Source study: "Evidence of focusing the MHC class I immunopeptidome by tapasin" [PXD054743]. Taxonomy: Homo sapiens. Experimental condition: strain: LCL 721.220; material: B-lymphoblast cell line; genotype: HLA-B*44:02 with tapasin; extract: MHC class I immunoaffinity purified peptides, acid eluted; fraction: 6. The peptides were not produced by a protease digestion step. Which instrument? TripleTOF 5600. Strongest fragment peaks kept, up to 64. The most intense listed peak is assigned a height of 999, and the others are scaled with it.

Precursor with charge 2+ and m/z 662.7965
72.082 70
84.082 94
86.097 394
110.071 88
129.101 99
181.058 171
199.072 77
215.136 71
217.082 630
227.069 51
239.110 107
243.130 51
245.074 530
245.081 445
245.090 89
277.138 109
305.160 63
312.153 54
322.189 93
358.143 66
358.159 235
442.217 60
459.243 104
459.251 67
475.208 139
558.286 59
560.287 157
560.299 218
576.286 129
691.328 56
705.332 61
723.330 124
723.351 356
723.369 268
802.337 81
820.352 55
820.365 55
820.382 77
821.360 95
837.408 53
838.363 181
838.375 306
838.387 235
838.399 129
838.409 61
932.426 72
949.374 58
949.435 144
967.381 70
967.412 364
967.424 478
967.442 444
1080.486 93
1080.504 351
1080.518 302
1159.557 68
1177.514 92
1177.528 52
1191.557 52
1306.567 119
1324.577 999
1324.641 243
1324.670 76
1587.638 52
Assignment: DEIEDYTHRF
Chance of being right: 0.99
Mods: none
Chemical formula: C58H81N15O21
Matched intensity: 49%
Cleavages seen: 7 of 9
Measured neutral mass: 1323.578 Da
Explained peaks:
86.097: imm L/I
110.071: imm H
217.082: a2
227.069: b2-H2O
245.074: b2
305.160: y2-NH3
322.189: y2
358.159: b3
442.217: y3-NH3
459.243: y3
475.208: y7-H2O^2
560.299: y4
705.332: y5-H2O
723.351: y5
820.382: y6-H2O
821.360: y6-NH3
838.387: y6
967.424: y7
1080.504: y8
1191.557: y9-H2O
1324.577: p